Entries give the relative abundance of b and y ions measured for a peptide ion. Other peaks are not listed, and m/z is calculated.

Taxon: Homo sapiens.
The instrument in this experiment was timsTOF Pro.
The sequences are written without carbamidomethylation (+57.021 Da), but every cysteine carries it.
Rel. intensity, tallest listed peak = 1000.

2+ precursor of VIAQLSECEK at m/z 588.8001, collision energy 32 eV
436.186 / 211 <y3>
525.340 / 182 <b5>
565.229 / 136 <y4>
652.261 / 303 <y5>
765.345 / 1000 <y6>
893.403 / 434 <y7>
901.445 / 231 <b8>
964.440 / 396 <y8>
1077.525 / 254 <y9>

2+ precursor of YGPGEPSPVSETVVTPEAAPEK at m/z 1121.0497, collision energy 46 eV
504.209 / 473 <b5>
601.262 / 489 <b6>
741.378 / 511 <y7>
842.425 / 847 <y8>
941.494 / 534 <y9>
1100.490 / 260 <b11>
1141.610 / 305 <y11>
1270.652 / 1000 <y12>
1300.606 / 389 <b13>

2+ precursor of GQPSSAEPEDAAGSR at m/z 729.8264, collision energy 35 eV
461.247 / 577 <y5>
528.241 / 271 <b6>
754.337 / 229 <b8>
802.369 / 418 <y8>
931.412 / 541 <y9>
1002.449 / 441 <y10>
1089.481 / 1000 <y11>
1273.566 / 335 <y13>

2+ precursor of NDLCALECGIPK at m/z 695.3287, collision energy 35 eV
244.166 / 910 <y2>
574.229 / 532 <b5>
574.302 / 1000 <y5>
703.344 / 838 <y6>
816.428 / 658 <y7>
887.466 / 784 <y8>
1047.496 / 793 <y9>
1160.580 / 892 <y10>

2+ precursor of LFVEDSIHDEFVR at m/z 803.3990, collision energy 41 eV
261.160 / 427 <b2>
360.228 / 938 <b3>
421.256 / 1000 <y3>
489.271 / 421 <b4>
550.298 / 455 <y4>
665.325 / 410 <y5>
691.330 / 444 <b6>
802.384 / 472 <y6>
804.414 / 483 <b7>
915.468 / 540 <y7>
941.473 / 540 <b8>
1002.500 / 534 <y8>
1117.527 / 427 <y9>
1246.570 / 517 <y10>
1345.638 / 461 <y11>

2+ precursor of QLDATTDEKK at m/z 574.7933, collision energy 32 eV
357.177 / 636 <b3>
404.250 / 636 <y3>
519.277 / 1000 <y4>
620.325 / 520 <y5>
721.373 / 552 <y6>
792.410 / 292 <y7>
907.437 / 266 <y8>

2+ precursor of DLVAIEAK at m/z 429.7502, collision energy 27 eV
218.150 / 336 <y2>
347.193 / 542 <y3>
399.224 / 605 <b4>
460.277 / 323 <y4>
531.314 / 1000 <y5>
630.382 / 574 <y6>
641.350 / 332 <b6>

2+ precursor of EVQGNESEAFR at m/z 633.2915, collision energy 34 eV
229.118 / 279 <b2>
357.177 / 208 <b3>
393.224 / 254 <y3>
414.198 / 226 <b4>
522.267 / 458 <y4>
528.241 / 167 <b5>
609.299 / 298 <y5>
657.284 / 121 <b6>
738.342 / 335 <y6>
744.316 / 145 <b7>
852.385 / 270 <y7>
909.406 / 1000 <y8>
1037.465 / 274 <y9>
1136.533 / 156 <y10>

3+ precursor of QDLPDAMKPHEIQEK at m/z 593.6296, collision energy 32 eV
244.093 / 261 <b2>
276.155 / 282 <y2>
357.177 / 371 <b3>
392.203 / 337 <y6^2>
404.214 / 311 <y3>
440.730 / 211 <y7^2>
504.777 / 273 <y8^2>
517.298 / 302 <y4>
570.298 / 232 <y9^2>
605.816 / 223 <y10^2>
640.294 / 208 <b6>
646.341 / 361 <y5>
663.330 / 349 <y11^2>
688.337 / 24 <b12^2>
711.856 / 1000 <y12^2>
768.398 / 670 <y13^2>
783.400 / 390 <y6>
825.911 / 270 <y14^2>
880.452 / 849 <y7>
899.429 / 156 <b8>
1008.547 / 237 <y8>
1210.625 / 122 <y10>
1325.652 / 96 <y11>

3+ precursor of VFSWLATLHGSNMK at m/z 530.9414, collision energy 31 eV
278.153 / 348 <y2>
444.224 / 1000 <y8^2>
479.228 / 474 <y4>
479.742 / 469 <y9^2>
536.250 / 313 <y5>
536.284 / 526 <y10^2>
629.324 / 526 <y11^2>
633.340 / 91 <b5>
672.840 / 683 <y12^2>
673.309 / 792 <y6>
704.377 / 48 <b6>
746.374 / 478 <y13^2>
786.393 / 543 <y7>
805.424 / 322 <b7>
887.440 / 552 <y8>
958.477 / 596 <y9>
1055.567 / 104 <b9>
1071.562 / 461 <y10>

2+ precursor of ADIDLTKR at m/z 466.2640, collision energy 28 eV
404.262 / 1000 <y3>
415.182 / 127 <b4>
517.346 / 684 <y4>
632.373 / 759 <y5>
745.457 / 152 <y6>
860.484 / 525 <y7>

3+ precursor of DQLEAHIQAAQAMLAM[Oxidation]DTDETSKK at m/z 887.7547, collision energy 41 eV
357.177 / 589 <b3>
486.219 / 274 <b4>
503.751 / 986 <b9^2>
571.256 / 623 <y10^2>
592.330 / 260 <y5>
603.299 / 418 <b11^2>
638.818 / 1000 <b12^2>
704.338 / 685 <b13^2>
707.357 / 774 <y6>
796.398 / 253 <b15^2>
807.400 / 336 <b7>
808.405 / 651 <y7>
923.432 / 562 <y8>
927.932 / 425 <y17^2>
984.474 / 527 <y18^2>
1006.495 / 301 <b9>
1035.467 / 212 <b19^2>
1070.467 / 370 <y9>
1088.522 / 514 <y20^2>
1141.504 / 308 <y10>
1209.586 / 630 <y22^2>
1276.628 / 226 <b12>
1407.669 / 363 <b13>